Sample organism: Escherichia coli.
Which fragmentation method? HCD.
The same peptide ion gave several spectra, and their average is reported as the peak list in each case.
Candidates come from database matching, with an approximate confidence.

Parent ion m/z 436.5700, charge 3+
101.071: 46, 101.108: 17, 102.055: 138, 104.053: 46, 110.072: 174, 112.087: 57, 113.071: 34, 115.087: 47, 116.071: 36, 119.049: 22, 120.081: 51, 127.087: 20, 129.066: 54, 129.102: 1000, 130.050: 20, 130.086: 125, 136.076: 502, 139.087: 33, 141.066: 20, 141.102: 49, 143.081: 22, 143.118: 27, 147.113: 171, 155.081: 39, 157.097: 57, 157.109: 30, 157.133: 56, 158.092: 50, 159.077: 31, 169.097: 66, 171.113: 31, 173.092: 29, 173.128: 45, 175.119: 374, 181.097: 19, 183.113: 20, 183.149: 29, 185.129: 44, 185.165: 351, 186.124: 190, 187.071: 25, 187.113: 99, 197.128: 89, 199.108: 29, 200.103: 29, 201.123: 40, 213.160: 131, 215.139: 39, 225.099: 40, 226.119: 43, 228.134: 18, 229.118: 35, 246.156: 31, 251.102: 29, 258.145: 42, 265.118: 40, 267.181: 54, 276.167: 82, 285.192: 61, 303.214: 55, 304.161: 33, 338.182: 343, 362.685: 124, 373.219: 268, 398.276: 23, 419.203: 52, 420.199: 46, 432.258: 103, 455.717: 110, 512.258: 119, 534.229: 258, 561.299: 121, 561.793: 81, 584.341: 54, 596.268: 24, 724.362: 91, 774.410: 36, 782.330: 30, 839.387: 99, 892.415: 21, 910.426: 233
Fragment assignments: 129.102 is y1-H2O, 136.076 is imm(Y), 910.426 is y7, 186.124 is b2, 147.113 is y1, 102.055 is imm(E), 130.086 is y1-NH3, 362.685 is y5(2+), 561.299 is y4, 512.258 is y8(2+), 455.717 is y7(2+), 432.258 is y3, 839.387 is y6, 724.362 is y5, 561.793 is y9(2+), 169.097 is b2-NH3, 285.192 is b3, 112.087 is imm(R-NH3), 303.214 is y2, 267.181 is b3-H2O, 584.341 is b6, 420.199 is y6(2+), 398.276 is b4, 892.415 is y7-H2O, 101.108 is imm(K)
Best candidate: GKVIADYEERK
P(correct): 99%
Modifications: none
Protein match: Glycine--tRNA ligase beta subunit (glyS, P00961)
Taxon: Escherichia coli
Stretches of unproven order: G1-K2